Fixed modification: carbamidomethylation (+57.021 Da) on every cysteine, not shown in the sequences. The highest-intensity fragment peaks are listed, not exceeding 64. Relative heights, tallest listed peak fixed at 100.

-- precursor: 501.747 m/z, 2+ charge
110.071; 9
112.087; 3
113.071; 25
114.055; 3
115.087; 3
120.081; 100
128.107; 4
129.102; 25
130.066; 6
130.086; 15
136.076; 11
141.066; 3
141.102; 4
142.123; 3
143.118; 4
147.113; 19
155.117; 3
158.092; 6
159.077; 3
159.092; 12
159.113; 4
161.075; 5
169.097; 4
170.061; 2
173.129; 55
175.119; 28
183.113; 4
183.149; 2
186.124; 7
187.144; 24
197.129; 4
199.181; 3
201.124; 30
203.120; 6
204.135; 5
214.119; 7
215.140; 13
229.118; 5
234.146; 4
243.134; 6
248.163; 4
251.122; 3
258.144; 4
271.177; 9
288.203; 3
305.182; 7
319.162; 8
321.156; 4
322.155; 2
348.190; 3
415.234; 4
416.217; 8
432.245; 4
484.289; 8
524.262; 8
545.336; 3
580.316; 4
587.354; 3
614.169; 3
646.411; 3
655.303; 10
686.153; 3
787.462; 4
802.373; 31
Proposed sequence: TVFMWYR
Conf.: 0.98
Explained intensity: 49%; Backbone bonds with an ion: 4 of 6; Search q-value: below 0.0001; Order taken from the database: T1-V2, W5-Y6
Fragment matches: 175.119 y1; 524.262 y3; 655.303 y4; 802.373 y5; 201.124 b2; 348.190 b3; 158.092 y1-17; 321.156 y2-17; 183.113 b2-18; 173.129 a2; 112.087 imm(R-17); 120.081 imm(F); 136.076 imm(Y); 159.092 imm(W)

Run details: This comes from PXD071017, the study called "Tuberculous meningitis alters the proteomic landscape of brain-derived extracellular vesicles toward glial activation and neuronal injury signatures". The analysed material came from Oryctolagus cuniculus. Brain tissue EVs isolated by differential centrifugation and size exclusion chromatography; SDS solubilization, trypsin/LysC digestion, C18 desalting; nanoLC-MS/MS on Orbitrap Exploris 240, 110 min gradient, label-free. The digestion used trypsin. Which instrument? Orbitrap Exploris 240.